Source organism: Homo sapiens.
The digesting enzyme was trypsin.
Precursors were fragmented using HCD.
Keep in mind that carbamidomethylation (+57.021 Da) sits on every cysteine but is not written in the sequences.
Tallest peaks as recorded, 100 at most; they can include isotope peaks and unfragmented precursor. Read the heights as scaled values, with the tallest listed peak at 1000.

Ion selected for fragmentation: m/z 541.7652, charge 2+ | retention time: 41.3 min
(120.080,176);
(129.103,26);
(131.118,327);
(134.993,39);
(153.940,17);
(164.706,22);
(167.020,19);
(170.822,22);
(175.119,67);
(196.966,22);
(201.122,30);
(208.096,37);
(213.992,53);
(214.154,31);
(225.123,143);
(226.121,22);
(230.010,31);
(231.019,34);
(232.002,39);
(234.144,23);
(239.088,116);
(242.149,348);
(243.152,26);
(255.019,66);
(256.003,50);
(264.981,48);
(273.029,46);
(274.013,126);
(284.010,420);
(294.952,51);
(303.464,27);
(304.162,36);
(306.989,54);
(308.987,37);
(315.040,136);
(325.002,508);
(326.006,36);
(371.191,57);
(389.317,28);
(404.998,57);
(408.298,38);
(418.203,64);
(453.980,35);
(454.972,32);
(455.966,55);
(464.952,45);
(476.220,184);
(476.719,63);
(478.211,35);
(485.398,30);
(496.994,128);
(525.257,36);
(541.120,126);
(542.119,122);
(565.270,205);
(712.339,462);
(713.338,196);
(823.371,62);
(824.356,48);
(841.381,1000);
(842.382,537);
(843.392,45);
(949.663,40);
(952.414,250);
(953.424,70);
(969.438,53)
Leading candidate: LQQ(+0.98)FFNER
Conf.: 99%
Mods: deamidation on Q3
From protein: Unconventional myosin-VI (MYO6, Q9UM54)
Location: 480-487
Measured neutral mass: 1081.516 Da
Order not fixed by the main ion series: none
Labelled peaks:
* 120.080 = F immonium
* 175.119 = y1
* 214.154 = a2
* 225.123 = b2-NH3
* 242.149 = b2
* 243.152 = b2 isotope
* 304.162 = y2
* 371.191 = b3
* 418.203 = y3
* 476.220 = y7-H2O^2+
* 476.719 = y7-H2O^2+ isotope
* 565.270 = y4
* 712.339 = y5
* 713.338 = y5 isotope
* 823.371 = y6-H2O
* 824.356 = y6-NH3
* 841.381 = y6
* 842.382 = y6 isotope
* 843.392 = y6 2nd isotope
* 952.414 = y7-NH3
* 953.424 = y7-NH3 isotope
* 969.438 = y7